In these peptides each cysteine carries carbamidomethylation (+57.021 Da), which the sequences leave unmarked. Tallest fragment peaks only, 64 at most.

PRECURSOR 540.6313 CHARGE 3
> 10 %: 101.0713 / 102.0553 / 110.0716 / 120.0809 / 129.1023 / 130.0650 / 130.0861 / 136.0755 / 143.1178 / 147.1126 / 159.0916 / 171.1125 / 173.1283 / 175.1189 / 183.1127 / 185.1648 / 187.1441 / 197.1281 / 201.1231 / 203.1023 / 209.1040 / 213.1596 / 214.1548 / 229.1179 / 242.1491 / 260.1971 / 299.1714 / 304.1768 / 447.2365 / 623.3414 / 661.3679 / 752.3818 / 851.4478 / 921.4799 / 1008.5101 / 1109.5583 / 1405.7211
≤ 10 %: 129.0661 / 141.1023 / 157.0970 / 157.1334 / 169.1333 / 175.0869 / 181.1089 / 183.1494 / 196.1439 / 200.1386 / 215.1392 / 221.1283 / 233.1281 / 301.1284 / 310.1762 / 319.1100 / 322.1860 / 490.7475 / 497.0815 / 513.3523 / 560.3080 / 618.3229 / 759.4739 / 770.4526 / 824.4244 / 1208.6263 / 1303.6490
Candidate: GIQIVTSPYTIHYK (confident)
Mods: none
Monoisotopic mass: 1618.8719 Da
Cleavages seen: 12 of 13
Measured neutral mass: 1618.872 Da
Marked peaks:
immonium Q 101.0713
immonium H 110.0716
y1-H2O+ 129.1023
y1-NH3+ 130.0861
immonium Y 136.0755
a2+ 143.1178
y1+ 147.1126
b2+ 171.1125
b3+ 299.1714
y2+ 310.1762
y5-H2O++ 322.1860
y3+ 447.2365
y4+ 560.3080
y5+ 661.3679
y6+ 824.4244
y7+ 921.4799
y8+ 1008.5101
y9+ 1109.5583
y10+ 1208.6263

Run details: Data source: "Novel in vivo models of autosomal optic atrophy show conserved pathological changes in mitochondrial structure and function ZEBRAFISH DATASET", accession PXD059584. In terms of species, the sample is from Danio rerio. Recorded for this sample: material: larval heads. Digestion protease: trypsin. The spectra were recorded on Q Exactive. Charge deconvolution was applied to those fragments whose charge was readable.